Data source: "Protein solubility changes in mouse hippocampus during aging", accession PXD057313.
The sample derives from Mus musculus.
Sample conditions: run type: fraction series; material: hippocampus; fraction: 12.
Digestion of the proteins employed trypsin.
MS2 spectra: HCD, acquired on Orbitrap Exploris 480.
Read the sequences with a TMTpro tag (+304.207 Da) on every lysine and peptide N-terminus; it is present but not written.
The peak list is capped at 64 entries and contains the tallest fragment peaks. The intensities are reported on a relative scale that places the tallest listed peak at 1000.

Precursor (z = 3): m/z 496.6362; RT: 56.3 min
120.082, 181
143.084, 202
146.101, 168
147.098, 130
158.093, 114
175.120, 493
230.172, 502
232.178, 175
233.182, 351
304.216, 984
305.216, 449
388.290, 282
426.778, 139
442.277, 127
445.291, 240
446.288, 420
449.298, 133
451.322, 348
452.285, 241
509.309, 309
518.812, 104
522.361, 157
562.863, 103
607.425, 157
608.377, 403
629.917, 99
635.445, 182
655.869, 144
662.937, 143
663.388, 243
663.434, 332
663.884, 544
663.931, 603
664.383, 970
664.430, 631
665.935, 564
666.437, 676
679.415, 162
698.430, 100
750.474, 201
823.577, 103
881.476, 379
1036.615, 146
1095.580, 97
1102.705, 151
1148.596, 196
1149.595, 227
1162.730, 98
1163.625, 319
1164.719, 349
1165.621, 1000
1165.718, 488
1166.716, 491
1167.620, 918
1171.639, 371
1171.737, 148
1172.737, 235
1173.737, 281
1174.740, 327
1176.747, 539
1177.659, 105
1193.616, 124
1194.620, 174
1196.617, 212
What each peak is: y1+ +R = 175.120; y2+ +K = 607.425; y2++ = 304.216; y7+ = 1036.615; y7++ = 518.812; b1+ +F = 452.285; b2+ +G = 509.309; b3+ +V = 608.377; b4+ +A = 679.415; b6+ +SD = 881.476; y1-NH3+ = 158.093; Imm-F = 120.082; intact tag = 305.216
Suggested sequence: FGVASDKR (very strong)
Modifications: only the fixed ones
Explained intensity: 21%
Backbone bonds with an ion: 6 of 7
Protein: Pericentriolar material 1 protein (Pcm1, Q9R0L6)
Observed mass: 1486.887 Da
Residues the ladder does not order: S5-D6